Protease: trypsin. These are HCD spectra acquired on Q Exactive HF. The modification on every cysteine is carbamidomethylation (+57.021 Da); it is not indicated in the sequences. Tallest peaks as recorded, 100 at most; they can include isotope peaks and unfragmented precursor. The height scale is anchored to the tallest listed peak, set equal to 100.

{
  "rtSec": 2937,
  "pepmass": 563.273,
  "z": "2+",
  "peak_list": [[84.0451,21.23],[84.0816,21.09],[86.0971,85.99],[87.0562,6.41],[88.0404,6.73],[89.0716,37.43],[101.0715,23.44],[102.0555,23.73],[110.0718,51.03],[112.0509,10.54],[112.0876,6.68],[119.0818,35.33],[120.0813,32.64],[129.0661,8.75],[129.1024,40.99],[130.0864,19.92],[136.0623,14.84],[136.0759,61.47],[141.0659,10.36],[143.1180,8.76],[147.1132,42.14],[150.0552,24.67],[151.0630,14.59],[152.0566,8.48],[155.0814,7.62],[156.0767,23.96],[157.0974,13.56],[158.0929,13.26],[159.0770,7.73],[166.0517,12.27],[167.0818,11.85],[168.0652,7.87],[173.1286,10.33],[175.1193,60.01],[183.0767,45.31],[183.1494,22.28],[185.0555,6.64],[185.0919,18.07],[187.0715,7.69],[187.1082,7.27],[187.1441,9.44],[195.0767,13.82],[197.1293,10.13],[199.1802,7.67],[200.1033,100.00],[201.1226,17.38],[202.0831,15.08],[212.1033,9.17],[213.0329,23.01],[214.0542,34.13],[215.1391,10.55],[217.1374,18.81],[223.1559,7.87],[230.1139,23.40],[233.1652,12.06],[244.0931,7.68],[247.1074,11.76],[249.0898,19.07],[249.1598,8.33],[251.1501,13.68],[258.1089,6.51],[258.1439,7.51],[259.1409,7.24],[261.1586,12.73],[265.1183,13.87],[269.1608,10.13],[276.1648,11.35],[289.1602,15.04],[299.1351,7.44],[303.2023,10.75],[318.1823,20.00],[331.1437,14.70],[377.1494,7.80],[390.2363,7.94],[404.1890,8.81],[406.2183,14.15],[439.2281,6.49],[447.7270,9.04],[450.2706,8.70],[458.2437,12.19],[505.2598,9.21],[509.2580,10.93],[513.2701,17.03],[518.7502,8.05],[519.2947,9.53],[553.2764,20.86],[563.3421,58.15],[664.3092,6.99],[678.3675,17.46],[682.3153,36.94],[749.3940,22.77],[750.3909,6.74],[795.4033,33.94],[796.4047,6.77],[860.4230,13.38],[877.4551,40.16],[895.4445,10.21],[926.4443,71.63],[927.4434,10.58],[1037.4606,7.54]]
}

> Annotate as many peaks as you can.
  200.1033 b2
  86.0971 imm(L/I)
  926.4443 y7
  136.0759 imm(Y)
  175.1193 y1
  183.0767 b2-NH3
  682.3153 y5
  795.4033 y6
  102.0555 imm(E)
  101.0715 imm(Q)
  84.0451 imm(E-H2O)
  553.2764 y4
  331.1437 b3
  158.0929 y1-NH3
  276.1648 y2
  927.4434 y7 isotope
  518.7502 y8-H2O(2+)
  1037.4606 y8-NH3
  259.1409 y2-NH3
  664.3092 y5-H2O
  796.4047 y6 isotope
  112.0876 imm(R-NH3)
  439.2281 y3
  87.0562 imm(N)

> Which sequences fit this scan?
AQMIENYTR - 99%